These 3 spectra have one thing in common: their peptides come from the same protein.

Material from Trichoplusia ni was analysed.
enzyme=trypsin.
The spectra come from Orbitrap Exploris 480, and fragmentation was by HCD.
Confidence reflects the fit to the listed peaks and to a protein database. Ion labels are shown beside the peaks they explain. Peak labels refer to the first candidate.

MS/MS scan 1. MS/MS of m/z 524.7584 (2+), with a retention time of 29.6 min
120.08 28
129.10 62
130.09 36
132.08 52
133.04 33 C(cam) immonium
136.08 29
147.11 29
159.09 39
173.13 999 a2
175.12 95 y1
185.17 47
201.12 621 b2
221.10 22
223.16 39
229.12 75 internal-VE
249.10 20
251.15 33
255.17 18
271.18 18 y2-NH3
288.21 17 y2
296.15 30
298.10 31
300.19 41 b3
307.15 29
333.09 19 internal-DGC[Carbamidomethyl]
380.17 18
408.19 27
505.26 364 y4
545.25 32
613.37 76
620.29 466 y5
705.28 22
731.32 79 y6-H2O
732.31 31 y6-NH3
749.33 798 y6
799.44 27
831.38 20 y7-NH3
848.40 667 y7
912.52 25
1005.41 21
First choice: SLVEDGC[Carbamidomethyl]IR
Conf.: 99%

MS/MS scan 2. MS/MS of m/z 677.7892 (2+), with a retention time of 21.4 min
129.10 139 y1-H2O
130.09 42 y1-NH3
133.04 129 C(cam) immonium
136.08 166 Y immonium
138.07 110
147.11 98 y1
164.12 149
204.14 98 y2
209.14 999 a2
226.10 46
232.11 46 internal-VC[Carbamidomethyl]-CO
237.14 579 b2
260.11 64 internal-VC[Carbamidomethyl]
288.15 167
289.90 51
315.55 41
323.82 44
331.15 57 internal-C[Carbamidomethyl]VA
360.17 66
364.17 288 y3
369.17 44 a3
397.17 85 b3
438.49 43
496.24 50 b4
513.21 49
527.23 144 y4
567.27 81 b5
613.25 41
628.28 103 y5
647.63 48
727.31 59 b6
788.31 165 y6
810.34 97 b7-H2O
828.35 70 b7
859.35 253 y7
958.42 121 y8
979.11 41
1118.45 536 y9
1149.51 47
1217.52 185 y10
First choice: HVC[Carbamidomethyl]VAC[Carbamidomethyl]TYC[Carbamidomethyl]GK
Conf.: 99%

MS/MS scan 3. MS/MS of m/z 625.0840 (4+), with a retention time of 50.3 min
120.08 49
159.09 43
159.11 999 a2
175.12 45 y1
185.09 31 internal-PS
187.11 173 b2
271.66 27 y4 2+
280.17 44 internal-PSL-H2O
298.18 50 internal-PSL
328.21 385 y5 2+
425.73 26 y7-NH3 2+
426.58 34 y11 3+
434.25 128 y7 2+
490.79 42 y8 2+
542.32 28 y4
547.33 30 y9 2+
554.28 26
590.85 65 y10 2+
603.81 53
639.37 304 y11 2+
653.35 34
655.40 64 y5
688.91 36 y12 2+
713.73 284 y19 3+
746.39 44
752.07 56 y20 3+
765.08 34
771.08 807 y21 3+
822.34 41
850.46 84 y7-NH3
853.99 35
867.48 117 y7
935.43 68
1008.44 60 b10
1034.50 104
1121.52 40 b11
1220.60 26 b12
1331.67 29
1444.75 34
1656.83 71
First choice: SVGDGGYRSEIVPSLLPDLPNRR
Conf.: 99%

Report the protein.
GATOR complex protein MIOS isoform X1 (LOC113501837, A0A7E5WET2).

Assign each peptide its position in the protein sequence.
SLVEDGCIR (453-461), SVGDGGYRSEIVPSLLPDLPNRR (476-498), HVCVACTYCGK (764-774).

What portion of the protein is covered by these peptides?
The coverage comes to 43 of 892 residues, or 5%.